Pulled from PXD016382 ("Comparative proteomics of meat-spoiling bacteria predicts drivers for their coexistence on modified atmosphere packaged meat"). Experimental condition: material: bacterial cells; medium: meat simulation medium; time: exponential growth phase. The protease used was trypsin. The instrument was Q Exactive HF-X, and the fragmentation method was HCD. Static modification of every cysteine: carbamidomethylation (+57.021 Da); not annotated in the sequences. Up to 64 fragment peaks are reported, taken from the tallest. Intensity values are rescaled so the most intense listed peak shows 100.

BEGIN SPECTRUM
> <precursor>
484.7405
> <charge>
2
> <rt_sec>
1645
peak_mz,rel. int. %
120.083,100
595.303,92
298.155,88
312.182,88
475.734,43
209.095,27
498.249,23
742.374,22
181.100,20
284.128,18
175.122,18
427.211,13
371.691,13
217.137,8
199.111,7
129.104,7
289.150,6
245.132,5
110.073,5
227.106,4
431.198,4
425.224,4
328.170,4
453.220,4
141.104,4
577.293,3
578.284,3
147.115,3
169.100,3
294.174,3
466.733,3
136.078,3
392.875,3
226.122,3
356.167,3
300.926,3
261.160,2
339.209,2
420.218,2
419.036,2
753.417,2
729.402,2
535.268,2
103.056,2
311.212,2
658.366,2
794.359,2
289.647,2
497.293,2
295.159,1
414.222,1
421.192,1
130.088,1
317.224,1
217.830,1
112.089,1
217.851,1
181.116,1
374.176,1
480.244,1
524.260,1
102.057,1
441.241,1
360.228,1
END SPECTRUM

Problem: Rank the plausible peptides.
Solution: EPFPADHR (prob. 99%)

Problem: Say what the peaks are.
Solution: 102.057 a1, 110.073 Imm-H, 112.089 Imm-R-NH3, 120.083 Imm-F, 141.104 int(PA-CO), 169.100 int(PA), 175.122 y1, 199.111 a2, 209.095 b2-H2O, 217.137 int(PF-CO), 227.106 b2, 245.132 int(PF), 284.128 int(PAD), 289.150 y5-H2O++, 294.174 y2-H2O, 298.155 y5++, 312.182 y2, 356.167 b3-H2O, 371.691 y6++, 374.176 b3, 420.218 y7++, 421.192 int(PADH), 427.211 y3, 431.198 int(FPAD), 453.220 b4-H2O, 475.734 precursor-H2O++, 498.249 y4, 524.260 b5-H2O, 577.293 y5-H2O, 595.303 y5, 742.374 y6, 794.359 b7

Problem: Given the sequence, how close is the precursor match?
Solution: Computed m/z 484.7329, giving +15.7 ppm error.

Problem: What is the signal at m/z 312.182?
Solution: m/z 312.182, ion y2, the last 2 residues (HR), charge 1+.

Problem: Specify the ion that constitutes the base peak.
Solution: Peak at m/z 120.083, assigned Imm-F: the immonium ion of phenylalanine.

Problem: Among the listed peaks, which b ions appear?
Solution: b2, b3 and b7.